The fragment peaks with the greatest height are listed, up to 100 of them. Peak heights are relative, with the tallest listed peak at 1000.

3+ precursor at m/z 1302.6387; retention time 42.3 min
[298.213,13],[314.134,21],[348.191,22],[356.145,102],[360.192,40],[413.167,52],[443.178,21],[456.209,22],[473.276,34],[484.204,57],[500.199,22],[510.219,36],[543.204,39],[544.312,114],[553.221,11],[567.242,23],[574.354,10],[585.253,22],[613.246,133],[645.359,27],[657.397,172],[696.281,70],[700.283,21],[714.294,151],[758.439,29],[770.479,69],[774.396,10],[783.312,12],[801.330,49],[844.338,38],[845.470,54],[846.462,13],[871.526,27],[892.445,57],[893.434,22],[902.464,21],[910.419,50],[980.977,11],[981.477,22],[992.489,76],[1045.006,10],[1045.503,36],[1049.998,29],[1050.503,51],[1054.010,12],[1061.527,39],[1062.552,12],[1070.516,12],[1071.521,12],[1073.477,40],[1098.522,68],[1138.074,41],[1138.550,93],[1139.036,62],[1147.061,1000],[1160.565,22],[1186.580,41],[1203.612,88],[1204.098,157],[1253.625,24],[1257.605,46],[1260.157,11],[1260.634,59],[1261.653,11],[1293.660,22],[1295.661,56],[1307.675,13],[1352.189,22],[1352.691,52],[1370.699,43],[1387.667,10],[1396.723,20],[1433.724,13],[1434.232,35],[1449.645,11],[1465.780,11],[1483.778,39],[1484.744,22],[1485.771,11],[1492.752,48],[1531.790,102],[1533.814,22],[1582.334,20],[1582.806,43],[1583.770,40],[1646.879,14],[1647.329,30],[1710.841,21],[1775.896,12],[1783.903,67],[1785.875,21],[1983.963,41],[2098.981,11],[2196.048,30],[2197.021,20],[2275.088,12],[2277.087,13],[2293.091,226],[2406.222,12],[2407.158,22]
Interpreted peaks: no assignments
Ranked matches: unknown
Precursor neutral mass: 3904.894 Da

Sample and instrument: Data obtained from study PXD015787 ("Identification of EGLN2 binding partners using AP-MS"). The sample was prepared from Homo sapiens. Recorded for this sample: material: cell lysate GST pull-down; extract: GST affinity purification, tryptic peptides. Cleavage enzyme: trypsin. The mass spectrometer used was Q Exactive, with HCD as the fragmentation method.